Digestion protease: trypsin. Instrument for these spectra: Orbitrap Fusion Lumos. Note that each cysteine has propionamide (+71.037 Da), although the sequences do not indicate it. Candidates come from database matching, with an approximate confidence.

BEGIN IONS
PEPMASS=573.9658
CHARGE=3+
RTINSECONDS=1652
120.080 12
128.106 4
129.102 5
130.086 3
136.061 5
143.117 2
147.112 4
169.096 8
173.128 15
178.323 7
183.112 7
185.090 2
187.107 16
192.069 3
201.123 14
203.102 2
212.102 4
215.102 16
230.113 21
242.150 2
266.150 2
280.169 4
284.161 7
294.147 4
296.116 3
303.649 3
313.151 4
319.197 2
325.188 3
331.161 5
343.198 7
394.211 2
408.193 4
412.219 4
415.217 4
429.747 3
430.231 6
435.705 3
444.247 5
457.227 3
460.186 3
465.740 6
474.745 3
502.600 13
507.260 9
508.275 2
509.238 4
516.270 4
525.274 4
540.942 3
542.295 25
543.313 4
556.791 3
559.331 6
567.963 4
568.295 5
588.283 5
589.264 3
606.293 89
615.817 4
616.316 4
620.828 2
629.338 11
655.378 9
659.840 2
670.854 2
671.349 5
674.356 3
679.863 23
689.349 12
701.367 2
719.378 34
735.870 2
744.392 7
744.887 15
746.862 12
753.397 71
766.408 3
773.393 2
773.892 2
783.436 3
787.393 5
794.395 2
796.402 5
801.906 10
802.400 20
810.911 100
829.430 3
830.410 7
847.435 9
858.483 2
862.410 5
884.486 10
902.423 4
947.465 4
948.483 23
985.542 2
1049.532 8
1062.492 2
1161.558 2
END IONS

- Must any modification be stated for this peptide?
  The answer is no.

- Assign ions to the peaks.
  120.080  F immonium
129.102  y1-H2O
130.086  y1-NH3
147.112  y1
187.107  a2
215.102  b2
280.169  y4++
429.747  y7++
502.600  y13+++
540.942  y14+++
559.331  y4
567.963  p-H2O+++
568.295  p-NH3+++
620.828  y11-NH3++
629.338  y11++
670.854  y12-H2O++
671.349  y12-NH3++
674.356  y5
679.863  y12++
744.392  y13-H2O++
744.887  y13-NH3++
753.397  y13++
787.393  b14++
801.906  y14-H2O++
802.400  y14-NH3++
810.911  y14++
858.483  y7
862.410  b8
1161.558  b11

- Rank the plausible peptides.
  VDFTGRGELADRQQK, 99%